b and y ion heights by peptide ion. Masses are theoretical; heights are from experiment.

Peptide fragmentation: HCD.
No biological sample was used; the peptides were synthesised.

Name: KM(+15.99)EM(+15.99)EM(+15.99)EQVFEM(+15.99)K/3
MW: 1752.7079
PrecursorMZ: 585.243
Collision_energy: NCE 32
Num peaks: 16
147.1128 33 y1
276.1376 18 b2
294.1482 61 y2
341.1328 22 b5++
405.1802 35 b3
414.6505 25 b6++
423.1908 28 y3
479.1718 22 b7++
552.2156 23 b4
570.2592 100 y4
669.3276 69 y5
681.2582 67 b5
797.3862 9 y6
828.2936 21 b6
926.4288 23 y7
957.3362 25 b7

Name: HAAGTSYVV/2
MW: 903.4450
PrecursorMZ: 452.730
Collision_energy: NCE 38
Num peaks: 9
118.0863 53 y1
209.1033 100 b2
217.1547 24 y2
280.1404 18 b3
337.1619 12 b4
394.1903 3 b8++
438.2096 17 b5
525.2416 57 b6
688.3049 27 b7

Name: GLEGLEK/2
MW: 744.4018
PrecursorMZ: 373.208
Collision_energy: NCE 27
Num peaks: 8
147.1128 23 y1
171.1128 33 b2
276.1554 12 y2
300.1554 8 b3
344.6974 7 y6++
389.2395 6 y3
446.2609 36 y4
575.3035 100 y5

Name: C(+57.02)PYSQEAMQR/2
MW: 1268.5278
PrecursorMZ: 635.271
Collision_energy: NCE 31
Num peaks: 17
175.1190 12 y1
258.0907 11 b2
303.1775 9 y2
421.1540 47 b3
434.2180 11 y3
505.2551 29 y4
506.7295 3 y8++
508.1860 8 b4
555.2559 33 y9++
634.2977 34 y5
636.2446 1 b5
762.3563 38 y6
765.2872 1 b6
836.3243 1 b7
849.3883 100 y7
1012.4517 66 y8
1109.5044 14 y9

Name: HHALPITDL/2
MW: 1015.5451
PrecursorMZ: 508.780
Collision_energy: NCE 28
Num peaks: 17
132.1019 21 y1
230.1268 2 b4++
247.1288 52 y2
275.1251 25 b2
278.6532 38 b5++
335.1952 8 b6++
346.1622 14 b3
348.1765 21 y3
385.7190 10 b7++
443.2325 13 b8++
459.2463 100 b4
556.2991 7 b5
558.3134 19 y5
669.3831 57 b6
742.4345 4 y7
770.4308 18 b7
885.4577 31 b8

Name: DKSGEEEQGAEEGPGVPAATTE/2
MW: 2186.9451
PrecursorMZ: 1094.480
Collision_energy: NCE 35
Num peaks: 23
148.0604 7 y1
244.1292 6 b2
249.1081 33 y2
331.1612 1 b3
350.1558 8 y3
421.1929 7 y4
492.2300 2 y5
517.2253 5 b5
589.2828 100 y6
645.2600 1 b12++
646.2679 5 b6
688.3512 2 y7
750.8079 2 b15++
775.3104 7 b7
842.4254 5 y9
899.4469 4 y10
903.3690 9 b8
960.3905 3 b9
1031.4276 7 b10
1160.4702 5 b11
1289.5128 4 b12
1346.5343 4 b13
1599.6769 1 b16

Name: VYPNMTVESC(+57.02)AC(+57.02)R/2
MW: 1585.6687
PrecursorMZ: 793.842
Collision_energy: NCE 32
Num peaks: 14
175.1190 10 y1
263.1390 12 b2
335.1496 8 y2
406.1867 7 y3
566.2173 15 y4
653.2494 62 y5
662.7758 65 y11++
744.3074 12 y12++
782.2920 97 y6
881.3604 81 y7
982.4081 100 y8
1113.4486 70 y9
1227.4915 48 y10
1324.5443 73 y11

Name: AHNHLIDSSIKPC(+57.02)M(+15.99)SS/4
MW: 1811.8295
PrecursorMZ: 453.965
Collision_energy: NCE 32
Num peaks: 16
106.0499 39 y1
193.0819 21 y2
209.1033 37 b2
230.6062 17 b4++
287.1483 55 b5++
323.1462 20 b3
343.6903 26 b6++
401.2037 54 b7++
444.7198 27 b8++
460.2051 100 b4
488.2358 20 b9++
573.2892 70 b5
686.3733 25 b6
801.4002 16 b7
871.4034 16 y15++
1088.5483 12 b10

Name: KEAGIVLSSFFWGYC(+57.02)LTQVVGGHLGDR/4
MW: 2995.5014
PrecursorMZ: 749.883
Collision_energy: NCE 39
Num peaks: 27
175.1190 100 y1
258.1448 18 b2
290.1459 7 y2
329.1819 16 b3
347.1674 30 y3
386.2034 8 b4
443.2556 7 b9++
460.2514 24 y4
499.2875 18 b5
597.3104 11 y5
598.3559 34 b6
626.3439 8 y12++
654.3318 20 y6
683.3637 7 b12++
706.3592 10 y13++
711.3533 83 y7
793.4061 9 b14++
810.4217 75 y8
885.5040 10 b9
909.4901 44 y9
1032.5724 15 b10
1037.5487 19 y10
1138.5963 37 y11
1179.6409 12 b11
1251.6804 16 y12
1411.7021 9 b26++
1411.7111 9 y13

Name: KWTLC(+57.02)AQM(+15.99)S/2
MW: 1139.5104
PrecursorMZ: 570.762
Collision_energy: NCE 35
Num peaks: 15
106.0499 18 y1
253.0853 100 y2
315.1815 22 b2
345.1756 20 b5++
380.6942 13 b6++
381.1439 12 y3
416.2292 21 b3
444.7234 3 b7++
452.1810 6 y4
518.2411 6 b8++
529.3133 30 b4
612.2116 5 y5
689.3439 31 b5
760.3810 28 b6
888.4396 34 b7

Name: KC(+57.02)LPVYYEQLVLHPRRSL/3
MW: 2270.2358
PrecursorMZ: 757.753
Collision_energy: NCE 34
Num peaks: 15
110.0706 11 imm. H
132.1019 2 y1
289.1329 14 b2
375.2350 3 y3
402.2169 10 b3
499.2697 4 b4
609.8751 7 y10++
628.3889 7 y5
674.3964 3 y11++
755.9281 7 y12++
837.4597 15 y13++
886.9940 9 y14++
935.5203 100 y15++
992.0624 27 y16++
1072.0776 24 y17++

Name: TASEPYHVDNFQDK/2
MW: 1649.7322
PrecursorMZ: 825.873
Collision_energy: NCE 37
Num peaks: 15
147.1128 42 y1
173.0921 100 b2
260.1241 33 b3
262.1397 54 y2
501.7356 34 y8++
537.2667 17 y4
583.2673 11 y9++
631.7936 20 y10++
651.3097 35 y5
766.3366 63 y6
865.4050 44 y7
1002.4639 57 y8
1114.4800 14 b10
1165.5272 16 y9
1262.5801 53 y10

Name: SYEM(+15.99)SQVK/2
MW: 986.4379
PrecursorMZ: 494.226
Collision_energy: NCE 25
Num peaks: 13
147.1128 11 y1
246.1812 6 y2
251.1026 31 b2
369.1786 9 y6++
374.2398 1 y3
380.1452 6 b3
450.7102 21 y7++
461.2718 12 y4
527.1806 3 b4
608.3073 25 y5
737.3498 100 y6
841.3397 3 b7
900.4131 3 y7